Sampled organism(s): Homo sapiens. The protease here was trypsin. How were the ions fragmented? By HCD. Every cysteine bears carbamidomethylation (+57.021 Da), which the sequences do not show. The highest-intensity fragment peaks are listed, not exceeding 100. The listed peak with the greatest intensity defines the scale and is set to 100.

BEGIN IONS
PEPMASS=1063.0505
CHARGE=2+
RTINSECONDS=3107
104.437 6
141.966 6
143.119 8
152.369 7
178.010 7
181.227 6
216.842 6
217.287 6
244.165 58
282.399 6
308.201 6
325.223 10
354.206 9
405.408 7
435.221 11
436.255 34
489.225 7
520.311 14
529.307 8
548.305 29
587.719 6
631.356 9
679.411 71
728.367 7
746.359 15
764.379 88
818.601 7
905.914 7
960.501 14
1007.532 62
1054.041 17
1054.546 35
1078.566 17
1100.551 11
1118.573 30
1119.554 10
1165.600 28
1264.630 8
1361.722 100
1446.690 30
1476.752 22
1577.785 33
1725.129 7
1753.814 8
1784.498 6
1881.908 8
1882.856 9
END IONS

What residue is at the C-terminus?
Lysine, written K.

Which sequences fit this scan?
(+42.01)-KTYITDPVSAPCAPPLQPK
Estimated confidence: 0.99

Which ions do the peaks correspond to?
244.165 is y2, 679.411 is y6, 1007.532 is y9, 1078.566 is y10, 1165.600 is y11, 1361.722 is y13, 1476.752 is y14, 1577.785 is y15, 435.221 is b3, 548.305 is b4, 764.379 is b6, 960.501 is b8, 1118.573 is b10, 1446.690 is b13, 1100.551 is b10-H2O, 143.119 is a1, 520.311 is a4, 1054.041 is parent-H2O^2+, 1054.546 is parent-NH3^2+, 436.255 is internal PPLQ